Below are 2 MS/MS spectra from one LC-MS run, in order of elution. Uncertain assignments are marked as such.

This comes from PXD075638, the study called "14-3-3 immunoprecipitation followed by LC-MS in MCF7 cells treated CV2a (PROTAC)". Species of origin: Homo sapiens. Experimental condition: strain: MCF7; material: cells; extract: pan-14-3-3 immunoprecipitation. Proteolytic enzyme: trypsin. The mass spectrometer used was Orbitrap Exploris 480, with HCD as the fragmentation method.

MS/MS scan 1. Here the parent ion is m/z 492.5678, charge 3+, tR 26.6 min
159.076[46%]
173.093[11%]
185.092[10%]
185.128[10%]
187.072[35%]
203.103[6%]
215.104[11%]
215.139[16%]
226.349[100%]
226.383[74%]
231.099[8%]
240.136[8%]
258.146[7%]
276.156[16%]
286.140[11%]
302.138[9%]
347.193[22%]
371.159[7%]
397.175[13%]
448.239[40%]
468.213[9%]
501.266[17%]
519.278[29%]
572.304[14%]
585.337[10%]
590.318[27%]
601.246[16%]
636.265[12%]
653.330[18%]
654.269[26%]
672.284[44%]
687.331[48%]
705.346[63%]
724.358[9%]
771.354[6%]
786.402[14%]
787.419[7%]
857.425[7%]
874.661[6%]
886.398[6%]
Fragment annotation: 276.16 y(2) +EK, 347.19 y(3) +A, 448.24 y(4) +T, 519.28 y(5) +A, 590.32 y(6) +A, 705.35 y(7) +D, 187.07 b(2) +GE, 601.25 b(6), 672.28 b(7) +A, 771.35 b(8) +V, 258.15 y(2)-H2O, 501.27 y(5)-H2O, 572.30 y(6)-H2O, 687.33 y(7)-H2O, 786.40 y(8)-H2O, 371.16 b(4)-H2O, 654.27 b(7)-H2O, 159.08 a(2), 173.09 int(AT), 185.09 int(TT(-h2o)), 203.10 int(TT), 215.10 int(VD), 231.10 int(ET), 286.14 int(TTT(-h2o)), 302.14 int(TAE)
Ranked matches:
  GETTT(-h2o)EAVDAATAEK	25%
  GET(-h2o)TTEAVDAATAEK	20%
  GETT(-h2o)TEAVDAATAEK	20%
  GETTTE(-h2o)AVDAATAEK	15%
  other	20%
The doubt is over which residue is modified.
Precursor neutral mass: 1474.682 Da

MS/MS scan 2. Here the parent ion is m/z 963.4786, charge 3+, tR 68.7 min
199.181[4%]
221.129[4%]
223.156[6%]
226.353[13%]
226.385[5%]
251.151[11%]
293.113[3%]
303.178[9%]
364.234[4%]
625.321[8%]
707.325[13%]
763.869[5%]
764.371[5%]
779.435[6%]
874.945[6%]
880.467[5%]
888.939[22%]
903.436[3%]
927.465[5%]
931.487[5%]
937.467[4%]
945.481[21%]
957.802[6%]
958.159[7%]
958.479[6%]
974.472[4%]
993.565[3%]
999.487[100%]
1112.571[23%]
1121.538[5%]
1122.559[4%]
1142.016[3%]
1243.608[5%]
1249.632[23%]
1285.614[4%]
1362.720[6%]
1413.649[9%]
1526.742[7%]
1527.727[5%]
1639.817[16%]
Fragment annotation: 303.18 y(2) +QR, 999.49 y(8), 1112.57 y(9) +L, 1249.63 y(10) +H, 625.32 y(10) 2+, 1362.72 y(11) +L, 903.44 b(7), 974.47 b(8) +A, 1121.54 b(9) +F, 1413.65 b(11) +YE, 707.33 b(11) 2+, 1526.74 b(12) +I, 763.87 b(12) 2+, 1639.82 b(13) +L, 888.94 b(14) 2+ +H, 945.48 b(15) 2+ +L, 957.80 precursor-NH3 3+, 223.16 int(LH-CO), 251.15 int(LH), 293.11 int(YE), 364.23 int(ILH), 764.37 b(12) 2+ 13C
Ranked matches:
  FNK(me)EQQNAFYEILHLPNLNEEQR	20%
  FNKE(me)QQNAFYEILHLPNLNEEQR	15%
  other	65%
The doubt is over which residue is modified.
Precursor neutral mass: 2887.414 Da